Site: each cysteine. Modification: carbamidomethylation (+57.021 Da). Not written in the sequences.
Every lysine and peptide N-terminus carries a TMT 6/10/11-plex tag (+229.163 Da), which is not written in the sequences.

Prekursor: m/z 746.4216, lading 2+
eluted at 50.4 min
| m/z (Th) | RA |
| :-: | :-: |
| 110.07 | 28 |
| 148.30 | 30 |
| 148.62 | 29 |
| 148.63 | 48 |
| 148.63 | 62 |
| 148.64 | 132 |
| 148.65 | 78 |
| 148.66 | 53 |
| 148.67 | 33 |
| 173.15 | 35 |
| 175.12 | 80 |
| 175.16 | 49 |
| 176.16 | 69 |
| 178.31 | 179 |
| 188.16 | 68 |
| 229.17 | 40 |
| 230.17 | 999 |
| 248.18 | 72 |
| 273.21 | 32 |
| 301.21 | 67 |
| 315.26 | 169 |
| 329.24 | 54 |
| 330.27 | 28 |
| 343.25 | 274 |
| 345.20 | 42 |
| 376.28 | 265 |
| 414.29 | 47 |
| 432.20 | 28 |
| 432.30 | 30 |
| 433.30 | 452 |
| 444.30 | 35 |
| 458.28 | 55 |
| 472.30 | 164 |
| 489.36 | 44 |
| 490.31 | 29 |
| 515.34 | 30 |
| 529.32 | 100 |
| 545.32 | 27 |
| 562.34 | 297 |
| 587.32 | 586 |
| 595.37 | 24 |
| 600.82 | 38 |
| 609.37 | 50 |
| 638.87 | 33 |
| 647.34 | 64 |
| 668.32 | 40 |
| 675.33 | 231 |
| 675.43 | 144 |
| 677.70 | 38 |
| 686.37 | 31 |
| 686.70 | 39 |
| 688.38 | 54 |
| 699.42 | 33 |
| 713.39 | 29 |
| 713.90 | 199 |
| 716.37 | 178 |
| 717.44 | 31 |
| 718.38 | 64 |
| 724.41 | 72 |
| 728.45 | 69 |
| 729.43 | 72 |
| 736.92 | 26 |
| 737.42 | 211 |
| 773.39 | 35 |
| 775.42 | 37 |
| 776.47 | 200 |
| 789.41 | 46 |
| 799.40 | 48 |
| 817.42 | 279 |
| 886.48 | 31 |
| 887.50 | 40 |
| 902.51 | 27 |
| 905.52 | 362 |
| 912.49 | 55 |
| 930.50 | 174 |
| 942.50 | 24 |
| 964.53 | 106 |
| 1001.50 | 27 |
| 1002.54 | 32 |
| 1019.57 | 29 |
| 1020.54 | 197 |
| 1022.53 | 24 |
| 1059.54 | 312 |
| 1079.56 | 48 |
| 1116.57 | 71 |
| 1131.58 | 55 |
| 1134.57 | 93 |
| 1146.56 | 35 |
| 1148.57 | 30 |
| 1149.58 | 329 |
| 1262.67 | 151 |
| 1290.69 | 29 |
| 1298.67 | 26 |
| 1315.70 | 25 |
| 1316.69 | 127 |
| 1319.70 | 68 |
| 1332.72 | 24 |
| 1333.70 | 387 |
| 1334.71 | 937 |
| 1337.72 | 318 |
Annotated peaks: y(1) +K at 376.28, y(2) +G at 433.30, y(3) +E at 562.34, y(4) +I at 675.43, y(5) +T at 776.47, y(6) +E at 905.52, y(7) +D at 1020.54, y(8) +E at 1149.58, b(1) +I at 343.25, b(2) +E at 472.30, b(3) +D at 587.32, b(4) +E at 716.37, b(5) +T at 817.42, b(6) +I at 930.50, b(7) +E at 1059.54, b(8) +G at 1116.57, y(3)-NH3 at 545.32, y(6)-H2O at 887.50, y(7)-H2O at 1002.54, y(8)-H2O at 1131.58, b(5)-H2O at 799.40, b(6)-H2O at 912.49, a(1) at 315.26, a(2) at 444.30, a(4) at 688.38, a(6) at 902.51, precursor-H2O(2+) at 737.42, cleaved tag at 230.17
Candidate peptides: {"IEDETIEGK": "99%"}
Formula: C59[13C]8H112N12[15N]2O23; Calculated monoisotopic mass: 1490.8234 Da; Mass error: +3.5 ppm; Intensity explained: 52%; Cleavages seen: 8 of 8; Measured neutral mass: 1490.829 Da

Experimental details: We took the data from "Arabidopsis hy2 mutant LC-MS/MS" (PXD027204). Species of origin: Arabidopsis thaliana. Experimental condition: strain: Col-4; material: seedlings; genotype: wild type; medium: half-strength Murashige and Skoog, 1% sucrose, agar; fraction: 5. Digest: trypsin. Peptides were fragmented with HCD and the spectra were recorded on Orbitrap Fusion Lumos.